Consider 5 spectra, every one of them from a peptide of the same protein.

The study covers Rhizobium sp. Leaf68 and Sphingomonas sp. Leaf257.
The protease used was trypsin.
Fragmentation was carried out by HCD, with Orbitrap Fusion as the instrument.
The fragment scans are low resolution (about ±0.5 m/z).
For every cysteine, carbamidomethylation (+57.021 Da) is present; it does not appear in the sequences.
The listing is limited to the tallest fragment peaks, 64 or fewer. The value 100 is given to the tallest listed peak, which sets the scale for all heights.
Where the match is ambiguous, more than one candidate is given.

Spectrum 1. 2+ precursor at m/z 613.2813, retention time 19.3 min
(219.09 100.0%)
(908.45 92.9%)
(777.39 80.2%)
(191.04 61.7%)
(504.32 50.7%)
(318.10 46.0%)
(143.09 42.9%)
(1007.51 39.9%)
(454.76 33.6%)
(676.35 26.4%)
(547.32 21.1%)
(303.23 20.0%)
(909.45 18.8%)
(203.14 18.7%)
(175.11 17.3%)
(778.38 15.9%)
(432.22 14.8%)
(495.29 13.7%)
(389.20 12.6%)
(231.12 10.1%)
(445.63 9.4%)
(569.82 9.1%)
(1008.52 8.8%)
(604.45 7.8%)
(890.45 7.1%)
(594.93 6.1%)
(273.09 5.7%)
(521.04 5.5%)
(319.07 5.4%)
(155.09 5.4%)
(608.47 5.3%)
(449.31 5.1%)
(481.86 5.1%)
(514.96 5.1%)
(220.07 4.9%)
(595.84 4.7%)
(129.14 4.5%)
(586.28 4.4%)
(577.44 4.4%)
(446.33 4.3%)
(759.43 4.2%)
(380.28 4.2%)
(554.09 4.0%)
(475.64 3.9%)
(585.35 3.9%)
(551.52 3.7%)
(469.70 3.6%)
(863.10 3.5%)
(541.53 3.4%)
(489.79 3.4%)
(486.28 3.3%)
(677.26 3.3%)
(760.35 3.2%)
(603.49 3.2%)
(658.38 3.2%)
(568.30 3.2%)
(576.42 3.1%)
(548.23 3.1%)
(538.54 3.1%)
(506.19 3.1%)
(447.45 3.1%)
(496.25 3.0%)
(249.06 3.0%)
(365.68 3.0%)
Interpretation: SMVMTEDEKR
Posterior probability: 99%
Next best: none close
Peak labels: 175.11 is y1 | 303.23 is y2 | 432.22 is y3 | 547.32 is y4 | 676.35 is y5 | 777.39 is y6 | 389.20 is y6^2 | 908.45 is y7 | 454.76 is y7^2 | 1007.51 is y8 | 504.32 is y8^2 | 569.82 is y9^2 | 219.09 is b2 | 318.10 is b3 | 449.31 is b4 | 658.38 is y5-H2O | 759.43 is y6-H2O | 890.45 is y7-H2O | 445.63 is y7-H2O^2 | 495.29 is y8-H2O^2 | 191.04 is a2 | 548.23 is y4+i | 677.26 is y5+i | 778.38 is y6+i | 909.45 is y7+i | 1008.52 is y8+i

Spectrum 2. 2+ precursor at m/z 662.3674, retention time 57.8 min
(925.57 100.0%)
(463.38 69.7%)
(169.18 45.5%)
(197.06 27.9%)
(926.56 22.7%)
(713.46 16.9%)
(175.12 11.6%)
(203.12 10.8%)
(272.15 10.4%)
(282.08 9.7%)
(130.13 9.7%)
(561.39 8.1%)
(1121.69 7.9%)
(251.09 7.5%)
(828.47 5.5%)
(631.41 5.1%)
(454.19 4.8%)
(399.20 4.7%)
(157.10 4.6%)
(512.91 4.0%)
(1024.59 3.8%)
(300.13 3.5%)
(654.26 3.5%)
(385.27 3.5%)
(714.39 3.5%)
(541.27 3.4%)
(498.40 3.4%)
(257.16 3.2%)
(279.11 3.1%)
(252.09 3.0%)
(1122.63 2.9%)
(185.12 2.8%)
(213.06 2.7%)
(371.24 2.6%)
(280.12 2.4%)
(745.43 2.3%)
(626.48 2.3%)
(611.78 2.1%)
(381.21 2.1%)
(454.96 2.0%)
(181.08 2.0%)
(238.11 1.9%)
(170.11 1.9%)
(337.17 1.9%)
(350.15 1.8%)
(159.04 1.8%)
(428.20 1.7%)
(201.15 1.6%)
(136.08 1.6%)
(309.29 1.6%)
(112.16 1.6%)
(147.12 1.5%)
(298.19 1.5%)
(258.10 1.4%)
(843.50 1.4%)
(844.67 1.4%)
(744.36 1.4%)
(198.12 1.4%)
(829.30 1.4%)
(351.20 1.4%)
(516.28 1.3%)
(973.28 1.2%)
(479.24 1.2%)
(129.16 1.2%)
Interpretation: TTPVPDSQLIPR
Posterior probability: 99%
Next best: none close
Peak labels: 385.27 is y3 | 498.40 is y4 | 626.48 is y5 | 713.46 is y6 | 828.47 is y7 | 925.57 is y8 | 463.38 is y8^2 | 512.91 is y9^2 | 1121.69 is y10 | 561.39 is y10^2 | 611.78 is y11^2 | 203.12 is b2 | 300.13 is b3 | 399.20 is b4 | 157.10 is y1-H2O | 185.12 is b2-H2O | 282.08 is b3-H2O | 381.21 is b4-H2O | 371.24 is a4 | 175.12 is y1 or a2 | 272.15 is y2 or a3 | 714.39 is y6+i | 829.30 is y7+i | 926.56 is y8+i | 1122.63 is y10+i

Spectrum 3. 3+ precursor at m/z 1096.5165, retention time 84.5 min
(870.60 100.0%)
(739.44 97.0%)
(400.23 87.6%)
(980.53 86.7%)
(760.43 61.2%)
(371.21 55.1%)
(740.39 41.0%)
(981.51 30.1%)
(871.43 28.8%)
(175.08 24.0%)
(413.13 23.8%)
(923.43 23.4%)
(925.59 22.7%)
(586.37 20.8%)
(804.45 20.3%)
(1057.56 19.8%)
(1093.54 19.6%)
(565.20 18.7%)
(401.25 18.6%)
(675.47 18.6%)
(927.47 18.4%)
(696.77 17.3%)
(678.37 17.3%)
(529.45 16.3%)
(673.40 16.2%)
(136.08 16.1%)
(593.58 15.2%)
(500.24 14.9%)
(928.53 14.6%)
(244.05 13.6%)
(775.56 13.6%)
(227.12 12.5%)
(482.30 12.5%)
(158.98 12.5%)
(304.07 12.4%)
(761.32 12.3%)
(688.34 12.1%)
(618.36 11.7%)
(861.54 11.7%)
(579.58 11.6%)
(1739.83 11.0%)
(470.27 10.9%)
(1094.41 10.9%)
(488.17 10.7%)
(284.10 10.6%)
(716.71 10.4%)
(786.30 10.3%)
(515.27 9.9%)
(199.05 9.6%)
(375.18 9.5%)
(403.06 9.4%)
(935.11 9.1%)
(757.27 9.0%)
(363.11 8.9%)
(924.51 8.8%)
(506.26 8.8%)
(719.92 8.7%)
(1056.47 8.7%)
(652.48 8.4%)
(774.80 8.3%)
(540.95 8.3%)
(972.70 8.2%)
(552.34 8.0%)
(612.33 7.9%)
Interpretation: WGMSDKVGPVEYAQPEGESFLGYSSSQPVR
Posterior probability: 99%
Next best: none close
Peak labels: 175.08 is y1 | 371.21 is y3 | 586.37 is y5 | 673.40 is y6 | 760.43 is y7 | 923.43 is y8 | 980.53 is y9 | 1093.54 is y10 | 1739.83 is y16 | 870.60 is y16^2 | 244.05 is b2 | 375.18 is b3 | 804.45 is b7 | 403.06 is b7^2 | 1057.56 is b10 | 529.45 is b10^2 | 675.47 is b12^2 | 774.80 is b14^2 | 482.30 is y4-NH3 | 925.59 is y17-H2O^2 | 688.34 is b6-NH3 | 786.30 is b7-H2O | 861.54 is b8 or y16-H2O^2 | 136.08 is imm Y | 761.32 is y7+i | 924.51 is y8+i | 981.51 is y9+i | 1094.41 is y10+i

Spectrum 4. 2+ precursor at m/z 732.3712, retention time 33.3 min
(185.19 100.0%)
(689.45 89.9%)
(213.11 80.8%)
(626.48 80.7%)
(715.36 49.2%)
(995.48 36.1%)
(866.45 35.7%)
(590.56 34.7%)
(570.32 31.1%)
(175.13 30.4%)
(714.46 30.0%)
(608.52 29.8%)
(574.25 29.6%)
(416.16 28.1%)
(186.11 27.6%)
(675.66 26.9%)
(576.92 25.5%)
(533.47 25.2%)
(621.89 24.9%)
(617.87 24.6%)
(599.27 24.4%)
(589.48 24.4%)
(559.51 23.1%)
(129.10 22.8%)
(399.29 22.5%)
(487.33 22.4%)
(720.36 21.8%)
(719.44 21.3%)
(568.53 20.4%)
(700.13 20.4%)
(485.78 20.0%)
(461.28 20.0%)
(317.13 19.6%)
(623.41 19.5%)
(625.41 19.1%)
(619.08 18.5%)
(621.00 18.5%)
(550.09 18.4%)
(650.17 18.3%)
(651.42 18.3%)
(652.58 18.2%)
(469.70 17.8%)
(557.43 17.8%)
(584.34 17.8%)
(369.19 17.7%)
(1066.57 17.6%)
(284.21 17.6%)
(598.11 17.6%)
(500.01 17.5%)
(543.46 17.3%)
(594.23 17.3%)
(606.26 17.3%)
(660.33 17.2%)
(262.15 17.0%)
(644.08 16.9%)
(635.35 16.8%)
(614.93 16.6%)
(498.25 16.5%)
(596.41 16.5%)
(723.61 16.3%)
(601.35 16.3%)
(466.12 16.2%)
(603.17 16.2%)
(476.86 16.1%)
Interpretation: LVANAEFEEAKDK
Posterior probability: 99%
Next best: none close
Peak labels: 262.15 is y2 | 461.28 is y4 | 719.44 is y6 | 866.45 is y7 | 995.48 is y8 | 498.25 is y8^2 | 1066.57 is y9 | 626.48 is y11^2 | 213.11 is b2 | 284.21 is b3 | 129.10 is y1-H2O | 185.19 is a2 | 590.56 is y5 or y10^2 | 723.61 is prec-H2O^2

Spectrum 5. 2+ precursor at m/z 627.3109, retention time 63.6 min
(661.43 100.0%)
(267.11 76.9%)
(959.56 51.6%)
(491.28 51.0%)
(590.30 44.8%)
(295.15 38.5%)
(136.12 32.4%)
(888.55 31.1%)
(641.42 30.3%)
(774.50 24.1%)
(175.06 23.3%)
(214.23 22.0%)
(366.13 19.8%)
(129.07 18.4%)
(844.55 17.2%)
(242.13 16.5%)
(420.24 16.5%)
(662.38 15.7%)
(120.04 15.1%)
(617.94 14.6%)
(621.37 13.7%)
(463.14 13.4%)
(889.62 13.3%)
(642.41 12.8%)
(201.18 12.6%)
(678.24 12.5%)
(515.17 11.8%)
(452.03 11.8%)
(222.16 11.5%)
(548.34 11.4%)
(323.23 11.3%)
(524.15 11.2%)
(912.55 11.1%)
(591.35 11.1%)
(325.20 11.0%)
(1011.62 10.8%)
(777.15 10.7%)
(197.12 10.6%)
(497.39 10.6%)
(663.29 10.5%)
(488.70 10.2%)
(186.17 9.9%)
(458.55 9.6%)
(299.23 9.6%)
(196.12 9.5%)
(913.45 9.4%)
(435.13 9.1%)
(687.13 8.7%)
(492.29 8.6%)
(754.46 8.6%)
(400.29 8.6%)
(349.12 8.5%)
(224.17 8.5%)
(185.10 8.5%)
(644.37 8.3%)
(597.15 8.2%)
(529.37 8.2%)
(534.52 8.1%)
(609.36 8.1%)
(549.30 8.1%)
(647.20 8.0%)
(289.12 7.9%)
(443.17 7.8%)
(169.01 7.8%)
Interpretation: MYANLAVAMGGR
Posterior probability: 99%
Next best: none close
Peak labels: 175.06 is y1 | 289.12 is y3 | 420.24 is y4 | 491.28 is y5 | 590.30 is y6 | 661.43 is y7 | 774.50 is y8 | 888.55 is y9 | 959.56 is y10 | 295.15 is b2 | 366.13 is b3 | 214.23 is y2-H2O | 644.37 is y7-NH3 | 463.14 is b4-NH3 | 647.20 is b6-NH3 | 267.11 is a2 | 136.12 is imm Y | 492.29 is y5+i | 591.35 is y6+i | 662.38 is y7+i | 889.62 is y9+i

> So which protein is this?
ATP-dependent zinc metalloprotease FtsH (ftsH, A0A147IT73, Sphingomonas sanguinis).

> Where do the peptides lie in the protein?
TTPVPDSQLIPR (88-99), LVANAEFEEAKDK (399-411), SMVMTEDEKR (420-429), MYANLAVAMGGR (482-493), WGMSDKVGPVEYAQPEGESFLGYSSSQPVR (527-556).

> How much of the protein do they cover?
The peptides cover 77 of the 655 residues, i.e. 12%.